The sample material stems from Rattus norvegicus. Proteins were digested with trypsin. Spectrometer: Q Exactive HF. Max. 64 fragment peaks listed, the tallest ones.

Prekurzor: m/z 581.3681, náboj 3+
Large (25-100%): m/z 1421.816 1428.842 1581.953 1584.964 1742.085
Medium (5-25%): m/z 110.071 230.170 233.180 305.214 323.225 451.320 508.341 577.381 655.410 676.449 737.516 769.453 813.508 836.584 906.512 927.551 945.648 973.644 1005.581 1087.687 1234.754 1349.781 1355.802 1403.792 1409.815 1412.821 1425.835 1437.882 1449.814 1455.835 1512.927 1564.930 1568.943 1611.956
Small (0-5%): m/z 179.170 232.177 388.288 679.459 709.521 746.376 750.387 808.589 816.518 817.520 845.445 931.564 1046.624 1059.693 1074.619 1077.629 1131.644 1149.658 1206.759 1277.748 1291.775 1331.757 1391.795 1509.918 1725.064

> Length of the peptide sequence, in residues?
7 residues.

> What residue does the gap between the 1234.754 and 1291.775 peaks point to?
A residue mass of 57.021, that of glycine (G), matches the observed gap of 57.021.

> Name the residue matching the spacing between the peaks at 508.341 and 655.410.
A gap of 147.069 fits phenylalanine (F), residue mass 147.068.

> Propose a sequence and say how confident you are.
(+304.21)-K(+304.21)VHNFGK(+304.21)
Estimated confidence: almost certain, 99%

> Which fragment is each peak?
- 1742.085: prec+
- 769.453: y4+
- 906.512: y5+
- 655.410: y3+
- 737.516: b1+
- 1087.687: b4+
- 973.644: b3+
- 508.341: y2+
- 110.071: imm. H
- 836.584: b2+
- 1005.581: y6+
- 305.214: intact tag
- 945.648: a3+
- 451.320: y1+
- 1234.754: b5+
- 1206.759: a5+
- 808.589: a2+
- 709.521: a1+
- 1059.693: a4+
- 1291.775: b6+

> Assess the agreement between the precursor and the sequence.
By calculation the m/z is 581.3680, which means an error of +0.2 ppm.

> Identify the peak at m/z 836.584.
For m/z 836.584, the assignment is b2+: the first 2 residues (KV), charge 1+.

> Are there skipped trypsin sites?
Count: 1. Location: after K1.